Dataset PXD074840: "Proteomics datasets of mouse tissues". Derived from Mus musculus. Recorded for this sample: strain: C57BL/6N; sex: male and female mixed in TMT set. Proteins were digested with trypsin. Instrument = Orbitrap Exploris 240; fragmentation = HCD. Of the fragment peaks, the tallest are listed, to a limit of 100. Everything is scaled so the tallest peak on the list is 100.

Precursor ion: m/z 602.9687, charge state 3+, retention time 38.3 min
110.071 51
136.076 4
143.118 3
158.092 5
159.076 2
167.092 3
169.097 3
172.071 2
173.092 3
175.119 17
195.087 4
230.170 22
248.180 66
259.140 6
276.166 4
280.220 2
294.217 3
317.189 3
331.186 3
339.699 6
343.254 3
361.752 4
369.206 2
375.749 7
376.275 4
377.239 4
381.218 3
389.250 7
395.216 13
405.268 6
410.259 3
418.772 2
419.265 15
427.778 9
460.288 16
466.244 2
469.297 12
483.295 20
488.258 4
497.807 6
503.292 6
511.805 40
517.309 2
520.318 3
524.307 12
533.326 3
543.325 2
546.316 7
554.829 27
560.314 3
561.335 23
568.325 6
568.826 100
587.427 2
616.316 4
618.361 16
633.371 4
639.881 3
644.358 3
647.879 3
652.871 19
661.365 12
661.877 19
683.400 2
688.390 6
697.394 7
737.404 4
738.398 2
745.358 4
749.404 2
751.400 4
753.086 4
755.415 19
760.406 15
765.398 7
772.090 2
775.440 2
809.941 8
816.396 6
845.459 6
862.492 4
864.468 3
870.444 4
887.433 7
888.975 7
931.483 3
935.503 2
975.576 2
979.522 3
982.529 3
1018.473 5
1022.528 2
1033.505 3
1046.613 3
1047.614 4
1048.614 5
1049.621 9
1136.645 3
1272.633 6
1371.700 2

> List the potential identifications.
{"[+229.1629]-FFHQMAAEQGQAGR": 0.99}

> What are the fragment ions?
- 110.071: imm(H)
- 158.092: y1-NH3
- 175.119: y1
- 230.170: tag ion
- 331.186: b3++
- 377.239: b1
- 395.216: b4++
- 488.258: y5
- 524.307: b2
- 616.316: y6
- 633.371: a3
- 661.365: b3
- 745.358: y7
- 816.396: y8
- 887.433: y9
- 1018.473: y10

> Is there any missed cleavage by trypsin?
There are none.